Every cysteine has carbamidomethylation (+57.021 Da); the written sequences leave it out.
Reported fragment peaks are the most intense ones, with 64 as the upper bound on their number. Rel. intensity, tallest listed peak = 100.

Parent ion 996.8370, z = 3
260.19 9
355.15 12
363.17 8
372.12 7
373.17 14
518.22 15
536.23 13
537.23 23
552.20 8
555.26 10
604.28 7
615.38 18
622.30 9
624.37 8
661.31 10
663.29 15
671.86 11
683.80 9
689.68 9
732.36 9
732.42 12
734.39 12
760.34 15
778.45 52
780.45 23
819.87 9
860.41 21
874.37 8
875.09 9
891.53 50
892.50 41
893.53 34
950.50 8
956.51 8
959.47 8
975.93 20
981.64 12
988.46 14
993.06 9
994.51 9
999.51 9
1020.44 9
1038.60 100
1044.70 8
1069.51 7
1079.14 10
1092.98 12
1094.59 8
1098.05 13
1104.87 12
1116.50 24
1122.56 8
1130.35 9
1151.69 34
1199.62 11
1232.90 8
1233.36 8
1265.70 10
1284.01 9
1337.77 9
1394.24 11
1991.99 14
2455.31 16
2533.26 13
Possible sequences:
* EATAYPNLCFQNLEWLFIYQNLLK, 90%
PTMs: only the fixed ones; Formula: C141H206N32O38S; Monoisotopic mass: 2987.4892 Da; Precursor mass error: +0.0 ppm; Share of listed intensity explained: 37%; Backbone bonds with an ion: 11 of 23; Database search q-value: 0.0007; Protein: Carboxylesterase 5A (Ces5a, Q6AW46); Position in protein: 86-109; Organism: Mus musculus; Stretches of unproven order: E1-A4, P6-L8, F10-E14, Q20-L22, L23-K24
Fragment assignments:
y(2) 260.19
b(4) 373.17
b(5)-H2O 518.22
b(5) 536.23
y(5) 615.38
int PNLCFQ 760.34
y(6) 778.45
b(8) 860.41
y(7) 891.53
b(9) 1020.44
y(8) 1038.60
y(9) 1151.69
y(10) 1337.77

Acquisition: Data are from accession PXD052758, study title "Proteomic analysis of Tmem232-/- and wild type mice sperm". Source organism: Mus musculus. Sample details: material: sperm from caudal epididymis; time: 8 weeks old; multiplexed genotypes: Tmem232 knockout and wild type. Proteins were digested with trypsin. Data were collected on timsTOF Pro. These are deconvoluted peaks, so an ion of higher charge, the precursor included, can appear at its 1+ m/z.